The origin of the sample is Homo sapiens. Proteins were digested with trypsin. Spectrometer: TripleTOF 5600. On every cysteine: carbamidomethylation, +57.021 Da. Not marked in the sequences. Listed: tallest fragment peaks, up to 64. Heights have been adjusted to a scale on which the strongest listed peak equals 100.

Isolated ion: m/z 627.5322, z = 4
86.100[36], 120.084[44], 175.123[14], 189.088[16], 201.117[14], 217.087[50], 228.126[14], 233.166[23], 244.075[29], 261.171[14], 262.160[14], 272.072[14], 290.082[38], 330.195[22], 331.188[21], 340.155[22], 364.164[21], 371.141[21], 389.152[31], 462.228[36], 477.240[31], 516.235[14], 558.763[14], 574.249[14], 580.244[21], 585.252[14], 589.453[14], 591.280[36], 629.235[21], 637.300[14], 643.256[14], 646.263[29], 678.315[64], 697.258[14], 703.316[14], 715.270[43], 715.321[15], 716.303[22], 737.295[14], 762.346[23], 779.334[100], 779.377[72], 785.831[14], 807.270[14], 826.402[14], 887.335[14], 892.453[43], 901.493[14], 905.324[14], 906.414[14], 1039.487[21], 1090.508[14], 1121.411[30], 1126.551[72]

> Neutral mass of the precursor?
That works out to 2506.100 Da: (m/z − 1.00728) × 4.

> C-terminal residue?
Arginine, R.

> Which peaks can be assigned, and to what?
175.123 [y1] | 462.228 [y4] | 591.280 [y5] | 678.315 [y6] | 892.453 [y8] | 1039.487 [y9] | 1126.551 [y10] | 290.082 [b2] | 389.152 [b3] | 646.263 [b5] | 1121.411 [b9] | 574.249 [y5-NH3] | 762.346 [y7-NH3] | 272.072 [b2-H2O] | 371.141 [b3-H2O] | 629.235 [b5-NH3] | 887.335 [b7-H2O] | 477.240 [internal SEFI] | 86.100 [immonium L/I] | 120.084 [immonium F]

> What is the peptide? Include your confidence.
ECVQECVSEFISFITSEASER
Match probability: 99%
Not ruled out: -